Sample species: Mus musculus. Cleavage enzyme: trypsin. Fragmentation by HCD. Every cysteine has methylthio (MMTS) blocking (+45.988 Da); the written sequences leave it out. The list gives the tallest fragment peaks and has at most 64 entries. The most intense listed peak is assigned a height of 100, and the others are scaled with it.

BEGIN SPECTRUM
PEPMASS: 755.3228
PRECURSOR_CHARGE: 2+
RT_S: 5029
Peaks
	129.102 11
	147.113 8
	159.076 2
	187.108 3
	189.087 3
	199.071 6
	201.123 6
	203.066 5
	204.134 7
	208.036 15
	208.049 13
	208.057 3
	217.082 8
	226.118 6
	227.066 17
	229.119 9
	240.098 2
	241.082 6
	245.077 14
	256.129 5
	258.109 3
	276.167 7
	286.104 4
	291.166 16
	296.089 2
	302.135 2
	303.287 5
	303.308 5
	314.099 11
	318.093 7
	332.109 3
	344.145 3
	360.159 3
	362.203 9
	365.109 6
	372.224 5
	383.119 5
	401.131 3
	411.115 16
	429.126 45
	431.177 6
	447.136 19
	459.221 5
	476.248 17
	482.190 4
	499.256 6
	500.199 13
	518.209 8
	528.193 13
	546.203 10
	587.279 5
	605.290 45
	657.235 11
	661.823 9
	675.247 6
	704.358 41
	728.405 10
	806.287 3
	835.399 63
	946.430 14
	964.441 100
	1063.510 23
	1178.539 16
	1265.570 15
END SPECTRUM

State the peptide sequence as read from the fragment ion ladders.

The precursor m/z of 755.3228 at charge 2+ translates to a neutral mass of 1508.631 Da.

y ladder (C-terminus first), start = water + proton (19.018):
y1 147.113: +128.095 = K
y2 204.134: +57.021 = G
y3 291.166: +87.032 = S
y4 362.203: +71.037 = A
y5 476.248: +114.045 = N
y6 605.290: +129.042 = E
y7 704.358: +99.068 = V
y8 835.399: +131.041 = M
y9 964.441: +129.042 = E
y10 1063.510: +99.069 = V
y11 1178.539: +115.029 = D
y12 1265.570: +87.031 = S
Delta (MH+ - last y): 244.07 = a gap that could be D + E, or M(+15.99) + P

For the b series, read from the N-terminus and start from a proton (1.007):
b2 245.077: +244.070 = a gap that could be D + E, or M(+15.99) + P
b3 332.109: +87.032 = S
b4 447.136: +115.027 = D
b5 546.203: +99.067 = V
b6 675.247: +129.044 = E
b7 806.287: +131.040 = M

What the steps support is (244.070 Da)SDVEMVENASGK; they leave the rest open.

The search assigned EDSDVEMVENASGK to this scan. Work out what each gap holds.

Gap 244.070 -> ED (244.070)
Its calculated mass is 1508.630 Da, and the precursor gives 1508.631.

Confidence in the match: confident, 99%
Peak annotations:
129.102,y(1)-H2O+
147.113,y(1)+
159.076,internal-AS
187.108,y(2)-NH3+
201.123,internal-VE-CO
203.066,internal-DS
204.134,y(2)+
217.082,a(2)+
227.066,b(2)-H2O+
229.119,internal-VE
245.077,b(2)+
291.166,y(3)+
302.135,internal-SDV
314.099,b(3)-H2O+
318.093,internal-DSD
332.109,b(3)+
344.145,internal-DVE
360.159,internal-VEM
362.203,y(4)+
429.126,b(4)-H2O+
431.177,internal-SDVE
447.136,b(4)+
459.221,y(5)-NH3+
476.248,y(5)+
518.209,a(5)+
528.193,b(5)-H2O+
546.203,b(5)+
587.279,y(6)-H2O+
605.290,y(6)+
657.235,b(6)-H2O+
675.247,b(6)+
704.358,y(7)+
806.287,b(7)+
835.399,y(8)+
946.430,y(9)-H2O+
964.441,y(9)+
1063.510,y(10)+
1178.539,y(11)+
1265.570,y(12)+